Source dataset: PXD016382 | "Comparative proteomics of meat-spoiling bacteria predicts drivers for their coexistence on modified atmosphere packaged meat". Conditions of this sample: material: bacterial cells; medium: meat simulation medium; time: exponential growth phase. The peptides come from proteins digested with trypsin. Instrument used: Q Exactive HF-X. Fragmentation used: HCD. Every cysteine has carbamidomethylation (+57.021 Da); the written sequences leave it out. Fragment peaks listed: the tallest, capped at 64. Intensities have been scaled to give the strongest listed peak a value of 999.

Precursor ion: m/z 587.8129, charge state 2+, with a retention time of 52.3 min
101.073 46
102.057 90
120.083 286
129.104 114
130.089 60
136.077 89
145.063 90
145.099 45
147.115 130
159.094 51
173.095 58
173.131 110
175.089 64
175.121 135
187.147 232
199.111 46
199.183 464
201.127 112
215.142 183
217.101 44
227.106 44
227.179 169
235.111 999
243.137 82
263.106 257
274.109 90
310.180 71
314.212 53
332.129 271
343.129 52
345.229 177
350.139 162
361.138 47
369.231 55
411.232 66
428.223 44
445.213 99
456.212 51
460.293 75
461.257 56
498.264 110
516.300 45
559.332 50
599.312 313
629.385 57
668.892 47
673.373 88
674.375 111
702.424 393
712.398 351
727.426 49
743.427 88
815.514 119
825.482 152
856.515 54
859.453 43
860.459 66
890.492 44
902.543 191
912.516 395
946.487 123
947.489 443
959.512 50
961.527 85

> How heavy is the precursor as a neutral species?
1173.611 Da, obtained as 2 × (m/z − 1.00728).

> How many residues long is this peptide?
The peptide has 10 residues.

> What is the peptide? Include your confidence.
DFSLITSTYK (confident, 99%)

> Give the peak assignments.
120.083 [F immonium], 129.104 [y1-H2O], 130.089 [y1-NH3], 136.077 [Y immonium], 147.115 [y1], 173.131 [internal SL-CO], 187.147 [internal IT-CO], 199.183 [internal LI-CO], 201.127 [internal SL], 215.142 [internal IT], 227.179 [internal LI], 235.111 [a2], 263.106 [b2], 310.180 [y2], 314.212 [internal SLI], 332.129 [b3-H2O], 350.139 [b3], 411.232 [y3], 445.213 [b4-H2O], 498.264 [y4], 599.312 [y5], 712.398 [y6], 825.482 [y7], 912.516 [y8]
Likely co-fragmented peptide: SGESLIETLAR (2+), giving 145.063 [b2], 175.121 [y1], 274.109 [b3], 361.138 [b4], 460.293 [y4], 702.424 [y6], 815.514 [y7], 902.543 [y8]